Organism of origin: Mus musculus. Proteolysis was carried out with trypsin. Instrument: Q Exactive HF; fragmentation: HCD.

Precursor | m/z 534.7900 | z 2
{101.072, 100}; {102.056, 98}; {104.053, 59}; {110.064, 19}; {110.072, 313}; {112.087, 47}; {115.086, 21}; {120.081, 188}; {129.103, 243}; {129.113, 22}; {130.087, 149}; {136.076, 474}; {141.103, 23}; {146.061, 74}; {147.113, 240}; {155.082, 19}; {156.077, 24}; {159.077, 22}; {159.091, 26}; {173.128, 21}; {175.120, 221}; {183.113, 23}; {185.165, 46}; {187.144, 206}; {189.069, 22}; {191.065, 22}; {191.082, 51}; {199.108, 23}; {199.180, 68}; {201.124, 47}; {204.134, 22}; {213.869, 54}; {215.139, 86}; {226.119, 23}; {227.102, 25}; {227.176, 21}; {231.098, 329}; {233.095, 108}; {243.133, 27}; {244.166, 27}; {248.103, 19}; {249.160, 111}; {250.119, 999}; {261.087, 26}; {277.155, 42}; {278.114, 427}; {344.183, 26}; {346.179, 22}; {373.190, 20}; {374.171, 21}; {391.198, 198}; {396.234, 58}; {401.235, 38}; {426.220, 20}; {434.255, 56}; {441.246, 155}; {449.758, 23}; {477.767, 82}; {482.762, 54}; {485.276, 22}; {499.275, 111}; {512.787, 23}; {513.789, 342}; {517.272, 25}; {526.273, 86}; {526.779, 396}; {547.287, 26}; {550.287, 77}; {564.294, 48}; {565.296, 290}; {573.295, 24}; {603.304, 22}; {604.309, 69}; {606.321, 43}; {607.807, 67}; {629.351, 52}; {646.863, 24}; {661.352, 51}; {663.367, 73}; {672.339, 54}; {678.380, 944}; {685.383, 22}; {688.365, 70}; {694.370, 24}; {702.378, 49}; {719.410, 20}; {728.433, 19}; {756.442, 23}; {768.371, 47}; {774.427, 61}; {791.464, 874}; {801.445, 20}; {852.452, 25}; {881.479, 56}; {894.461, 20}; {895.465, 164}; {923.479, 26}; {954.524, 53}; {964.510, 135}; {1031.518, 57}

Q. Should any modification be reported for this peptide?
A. Modifications to report: none.

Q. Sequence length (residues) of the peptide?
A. It contains 8 residues.

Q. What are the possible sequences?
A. NYILMRMK
Probability: 99%

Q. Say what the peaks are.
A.
y1	147.113
y3	434.255
y4	565.296
y5	678.380
y6	791.464
y6++	396.234
y7	954.524
y7++	477.767
b2	278.114
b3	391.198
y1-H2O	129.103
y1-NH3	130.087
y4-H2O	547.287
y5-NH3	661.352
b2-NH3	261.087
b3-H2O	373.190
b3-NH3	374.171
a2	250.119
prec-NH3++	526.273
IL-CO internal	199.180
IL internal	227.176
YI-CO internal	249.160
YI internal	277.155
LMR internal	401.235
Imm-M	104.053
Imm-R-NH3	112.087
Imm-R	129.113
Imm-Y	136.076

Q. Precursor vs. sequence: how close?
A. Theoretical m/z = 534.7883, thus error = +3.2 ppm.

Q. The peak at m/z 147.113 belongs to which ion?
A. At m/z 147.113: y1, corresponding to the last residue (K), charge 1+.

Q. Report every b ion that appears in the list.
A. b2 and b3.

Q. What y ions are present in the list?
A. y1, y3, y4, y5, y6 and y7.